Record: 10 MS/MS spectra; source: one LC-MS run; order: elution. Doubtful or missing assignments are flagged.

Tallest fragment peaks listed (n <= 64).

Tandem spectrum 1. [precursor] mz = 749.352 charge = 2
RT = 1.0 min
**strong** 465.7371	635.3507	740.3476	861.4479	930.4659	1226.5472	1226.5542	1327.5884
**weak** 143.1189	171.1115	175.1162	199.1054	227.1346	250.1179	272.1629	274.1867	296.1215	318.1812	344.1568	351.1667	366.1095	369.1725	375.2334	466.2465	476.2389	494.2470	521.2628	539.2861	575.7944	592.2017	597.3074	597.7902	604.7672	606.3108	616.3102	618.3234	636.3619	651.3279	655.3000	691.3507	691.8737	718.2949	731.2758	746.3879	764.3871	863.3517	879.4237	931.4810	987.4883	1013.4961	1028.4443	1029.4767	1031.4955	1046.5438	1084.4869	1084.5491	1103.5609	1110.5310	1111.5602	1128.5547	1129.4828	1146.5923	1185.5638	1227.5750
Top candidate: AVTPTS[Phospho]PEPYTVR, probability 99%
Modified residues: phosphorylation on S6
Cleavages seen: 10 of 12
Observed mass: 1496.689 Da
Ion assignments:
  175.1162 y1
  274.1867 y2
  375.2334 y3
  635.3507 y5
  764.3871 y6
  861.4479 y7
  1028.4443 y8
  1129.4828 y9
  1226.5472 y10
  1327.5884 y11
  171.1115 b2
  272.1629 b3
  863.3517 b8
  521.2628 y4-17
  618.3234 y5-17
  746.3879 y6-18
  930.4659 y8-98
  465.7371 y8-98^2
  1031.4955 y9-98
  1128.5547 y10-98
  604.7672 y10-18^2
  655.3000 y11-18^2
  539.2861 b6-98
  143.1189 a2
  740.3476 precursor-18^2
  199.1054 int(TP)
  592.2017 int(PTS[Phospho]PE)

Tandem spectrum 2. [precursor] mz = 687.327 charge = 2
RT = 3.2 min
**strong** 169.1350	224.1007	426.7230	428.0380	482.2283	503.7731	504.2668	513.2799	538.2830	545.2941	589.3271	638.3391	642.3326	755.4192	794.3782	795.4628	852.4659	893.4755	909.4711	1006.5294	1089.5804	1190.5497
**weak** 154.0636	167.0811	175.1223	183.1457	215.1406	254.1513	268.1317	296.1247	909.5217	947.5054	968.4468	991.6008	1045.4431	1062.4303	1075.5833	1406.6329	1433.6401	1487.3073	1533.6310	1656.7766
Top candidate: SLS[Phospho]PGPIEPSPGR, probability 95%
Modified residues: phosphorylation on S3
Cleavages seen: 8 of 12
Observed mass: 1372.639 Da
Ion assignments:
  175.1223 y1
  513.2799 y5
  642.3326 y6
  755.4192 y7
  852.4659 y8
  909.4711 y9
  1006.5294 y10
  503.7731 y10^2
  1045.4431 b10
  538.2830 y11-98^2
  947.5054 b10-98
  638.3391 precursor-98^2

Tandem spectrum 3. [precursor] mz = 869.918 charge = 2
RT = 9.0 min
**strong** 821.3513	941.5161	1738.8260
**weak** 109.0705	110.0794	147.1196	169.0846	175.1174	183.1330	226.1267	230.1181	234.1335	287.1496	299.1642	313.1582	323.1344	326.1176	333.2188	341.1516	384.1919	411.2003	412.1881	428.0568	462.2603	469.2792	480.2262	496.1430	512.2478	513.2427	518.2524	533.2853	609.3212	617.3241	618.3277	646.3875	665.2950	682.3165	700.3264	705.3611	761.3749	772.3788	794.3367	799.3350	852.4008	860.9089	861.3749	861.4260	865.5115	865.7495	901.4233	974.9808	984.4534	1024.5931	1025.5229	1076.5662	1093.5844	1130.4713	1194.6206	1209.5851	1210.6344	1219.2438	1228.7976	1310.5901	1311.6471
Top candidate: QGTAATST[Phospho]PPTIAEVSK, probability 80%; alternatively anything else, probability 20%
Observed mass: 1737.821 Da
Ion assignments:
  333.2188 y3
  462.2603 y4
  533.2853 y5
  646.3875 y6
  941.5161 y9
  1209.5851 y11
  1024.5931 y10-98
  682.3165 y13-18^2
  341.1516 b4-17
  411.2003 b5-18
  412.1881 b5-17
  512.2478 b6-18
  513.2427 b6-17
  700.3264 b8-98
  860.9089 precursor-18^2
  861.4260 precursor-17^2

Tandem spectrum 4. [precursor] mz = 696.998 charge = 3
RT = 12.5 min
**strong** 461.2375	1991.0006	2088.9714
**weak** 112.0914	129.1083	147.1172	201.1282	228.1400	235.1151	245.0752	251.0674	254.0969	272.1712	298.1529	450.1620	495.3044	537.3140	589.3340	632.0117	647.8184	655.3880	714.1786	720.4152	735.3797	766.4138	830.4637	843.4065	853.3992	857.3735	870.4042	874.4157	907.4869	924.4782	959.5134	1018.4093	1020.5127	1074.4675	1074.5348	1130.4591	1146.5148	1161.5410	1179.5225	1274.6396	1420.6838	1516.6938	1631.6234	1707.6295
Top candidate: AART[Phospho]IAAT[Phospho]VDEIQKGEGAK, probability 90%
Modified residues: phosphorylation on T4 and phosphorylation on T8
Cleavages seen: 5 of 18
Observed mass: 2087.972 Da
Ion assignments:
  461.2375 y5
  589.3340 y6
  830.4637 y8
  959.5134 y9
  1074.5348 y10
  1130.4591 b10
  495.3044 b5-98
  1161.5410 b11-98
  2088.9714 precursor

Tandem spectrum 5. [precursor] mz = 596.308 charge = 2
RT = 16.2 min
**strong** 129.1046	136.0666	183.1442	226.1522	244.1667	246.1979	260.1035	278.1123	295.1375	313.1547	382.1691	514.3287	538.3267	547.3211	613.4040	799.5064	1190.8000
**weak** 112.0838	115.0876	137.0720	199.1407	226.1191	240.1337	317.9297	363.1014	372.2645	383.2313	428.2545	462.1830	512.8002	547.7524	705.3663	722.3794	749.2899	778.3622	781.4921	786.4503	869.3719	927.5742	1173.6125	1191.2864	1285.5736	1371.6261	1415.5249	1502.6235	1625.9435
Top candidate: S[Phospho]PQSVVAAKPK, probability 99%
Modified residues: phosphorylation on S1
Cleavages seen: 6 of 10
Observed mass: 1190.601 Da
Ion assignments:
  244.1667 y2
  372.2645 y3
  514.3287 y5
  613.4040 y6
  799.5064 y8
  927.5742 y9
  781.4921 y8-18
  295.1375 b3-98
  382.1691 b4-98
  722.3794 b8-98
  547.3211 precursor-98^2
  226.1191 int(PQ)
  313.1547 int(PQS)

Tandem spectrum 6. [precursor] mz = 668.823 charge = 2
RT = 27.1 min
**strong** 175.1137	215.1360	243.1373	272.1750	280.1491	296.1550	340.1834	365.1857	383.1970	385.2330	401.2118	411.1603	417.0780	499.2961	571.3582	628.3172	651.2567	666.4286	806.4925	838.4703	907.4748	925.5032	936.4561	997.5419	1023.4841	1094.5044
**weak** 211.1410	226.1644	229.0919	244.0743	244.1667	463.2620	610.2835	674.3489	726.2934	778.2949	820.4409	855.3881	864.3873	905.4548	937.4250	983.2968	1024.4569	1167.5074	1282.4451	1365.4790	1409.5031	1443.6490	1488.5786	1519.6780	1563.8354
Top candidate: ELASPLESVS[Phospho]PK, probability 90%; alternatively ELASPLES[Phospho]VSPK, probability 5%
Modified residues: phosphorylation on S10
Cleavages seen: 6 of 11
Observed mass: 1335.631 Da
Ion assignments for the first candidate:
  244.1667 y2
  411.1603 y3
  726.2934 y6
  936.4561 y8
  1023.4841 y9
  1094.5044 y10
  243.1373 b2
  499.2961 y5-98
  838.4703 y8-98
  925.5032 y9-98
  463.2620 y9-98^2
  296.1550 b3-18
  383.1970 b4-18
  215.1360 a2

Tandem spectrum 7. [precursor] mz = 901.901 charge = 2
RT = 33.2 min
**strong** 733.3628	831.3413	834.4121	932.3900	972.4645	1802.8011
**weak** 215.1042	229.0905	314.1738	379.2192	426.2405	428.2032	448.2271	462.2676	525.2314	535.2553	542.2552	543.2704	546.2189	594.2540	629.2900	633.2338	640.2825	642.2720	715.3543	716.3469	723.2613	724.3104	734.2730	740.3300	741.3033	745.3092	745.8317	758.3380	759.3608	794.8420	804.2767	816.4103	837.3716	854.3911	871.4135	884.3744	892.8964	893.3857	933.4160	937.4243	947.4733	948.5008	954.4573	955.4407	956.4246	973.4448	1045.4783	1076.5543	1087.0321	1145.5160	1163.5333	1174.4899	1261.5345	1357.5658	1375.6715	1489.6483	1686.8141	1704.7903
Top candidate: DVVNNSELTPTSS[Phospho]FGR, probability 85%; alternatively DVVNNSELTPTS[Phospho]SFGR, probability 10%
Modified residues: phosphorylation on S13
Cleavages seen: 9 of 15
Observed mass: 1801.787 Da
Ion assignments for the first candidate:
  633.2338 y5
  734.2730 y6
  831.3413 y7
  932.3900 y8
  1045.4783 y9
  1261.5345 y11
  1489.6483 y13
  745.3092 y13^2
  794.8420 y14^2
  215.1042 b2
  314.1738 b3
  542.2552 b5
  629.2900 b6
  758.3380 b7
  871.4135 b8
  972.4645 b9
  448.2271 y4-98
  535.2553 y5-98
  733.3628 y7-98
  834.4121 y8-98
  1076.5543 y10-98
  1357.5658 y12-18
  525.2314 b5-17
  740.3300 b7-18
  741.3033 b7-17
  854.3911 b8-17
  954.4573 b9-18
  955.4407 b9-17
  892.8964 precursor-18^2
  893.3857 precursor-17^2
  1802.8011 precursor

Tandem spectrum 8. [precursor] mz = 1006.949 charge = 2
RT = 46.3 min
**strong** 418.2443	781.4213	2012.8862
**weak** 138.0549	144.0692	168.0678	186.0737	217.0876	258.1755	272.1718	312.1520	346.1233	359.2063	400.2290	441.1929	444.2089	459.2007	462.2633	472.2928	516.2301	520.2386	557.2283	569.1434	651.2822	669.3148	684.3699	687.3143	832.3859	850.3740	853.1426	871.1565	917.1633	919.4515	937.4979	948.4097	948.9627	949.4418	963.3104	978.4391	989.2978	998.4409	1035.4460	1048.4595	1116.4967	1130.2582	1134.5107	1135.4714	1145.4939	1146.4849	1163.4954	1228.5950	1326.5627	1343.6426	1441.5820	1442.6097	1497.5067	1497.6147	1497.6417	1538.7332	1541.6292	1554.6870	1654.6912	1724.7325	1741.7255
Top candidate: LSEELDYQSS[Phospho]PPDLSPR, probability 98%
Modified residues: phosphorylation on S10
Cleavages seen: 11 of 16
Observed mass: 2011.883 Da
Ion assignments:
  272.1718 y2
  359.2063 y3
  472.2928 y4
  684.3699 y6
  781.4213 y7
  948.4097 y8
  1035.4460 y9
  1163.4954 y10
  1326.5627 y11
  1441.5820 y12
  1554.6870 y13
  459.2007 b4
  687.3143 b6
  850.3740 b7
  978.4391 b8
  1541.6292 b13
  1654.6912 b14
  1741.7255 b15
  1145.4939 y10-18
  1146.4849 y10-17
  1228.5950 y11-98
  1343.6426 y12-98
  312.1520 b3-18
  441.1929 b4-18
  669.3148 b6-18
  832.3859 b7-18
  1048.4595 b9-17
  1134.5107 b10-98
  998.4409 precursor-17^2
  2012.8862 precursor
  346.1233 int(SEE)
  520.2386 int(LDYQ)

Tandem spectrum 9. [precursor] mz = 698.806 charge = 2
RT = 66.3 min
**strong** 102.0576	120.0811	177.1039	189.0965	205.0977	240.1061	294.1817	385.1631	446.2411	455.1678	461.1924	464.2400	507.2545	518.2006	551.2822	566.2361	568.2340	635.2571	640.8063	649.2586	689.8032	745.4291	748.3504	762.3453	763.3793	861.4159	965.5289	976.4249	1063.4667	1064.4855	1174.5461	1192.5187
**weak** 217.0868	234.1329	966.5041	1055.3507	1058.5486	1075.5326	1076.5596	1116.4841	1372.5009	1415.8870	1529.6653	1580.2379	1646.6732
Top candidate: GFESDVLSTS[Phospho]FK, probability 80%; alternatively GFESDVLST[Phospho]SFK, probability 10%; alternatively GFESDVLS[Phospho]TSFK, probability 5%
Observed mass: 1395.597 Da
Ion assignments for the first candidate:
  294.1817 y2
  649.2586 y5
  762.3453 y6
  861.4159 y7
  976.4249 y8
  1063.4667 y9
  1192.5187 y10
  205.0977 b2
  635.2571 b6
  748.3504 b7
  551.2822 y5-98
  177.1039 a2
  689.8032 precursor-18^2
  120.0811 Imm-F

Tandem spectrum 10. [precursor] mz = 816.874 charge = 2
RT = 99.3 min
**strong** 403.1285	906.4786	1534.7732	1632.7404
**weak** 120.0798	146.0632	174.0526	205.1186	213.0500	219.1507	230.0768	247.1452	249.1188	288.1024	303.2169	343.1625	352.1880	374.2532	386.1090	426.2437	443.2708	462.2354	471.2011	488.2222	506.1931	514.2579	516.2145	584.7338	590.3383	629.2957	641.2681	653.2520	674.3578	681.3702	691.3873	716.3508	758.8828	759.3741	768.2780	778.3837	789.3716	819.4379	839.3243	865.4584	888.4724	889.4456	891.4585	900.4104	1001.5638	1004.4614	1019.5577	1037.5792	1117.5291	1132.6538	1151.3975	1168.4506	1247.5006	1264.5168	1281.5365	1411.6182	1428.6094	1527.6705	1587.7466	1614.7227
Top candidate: [Acetyl]-MNDLLSQTFS[Phospho]ARK, probability 98%
Modified residues: acetylation on the N-terminus and phosphorylation on S10
Cleavages seen: 7 of 12
Observed mass: 1631.733 Da
Ion assignments:
  303.2169 y2
  374.2532 y3
  789.3716 y6
  1004.4614 y8
  1117.5291 y9
  288.1024 b2
  403.1285 b3
  516.2145 b4
  629.2957 b5
  443.2708 y4-98
  590.3383 y5-98
  691.3873 y6-98
  819.4379 y7-98
  900.4104 y7-17
  906.4786 y8-98
  1019.5577 y9-98
  1132.6538 y10-98
  681.3702 y12-98^2
  386.1090 b3-17
  146.0632 a1
  488.2222 a4
  343.1625 int(NDL)
  120.0798 Imm-F

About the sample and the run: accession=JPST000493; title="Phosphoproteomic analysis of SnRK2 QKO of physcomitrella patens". The study looks for phosphoproteins that act downstream of SnRK2 protein kinases in abscisic acid (ABA) signalling in the moss Physcomitrella patens. Phosphoproteomes of a SnRK2 quadruple knockout mutant were measured by label-free LC-MS/MS, presumably alongside wild type. Cleavage enzyme: trypsin. The mass spectrometer was TripleTOF 5600.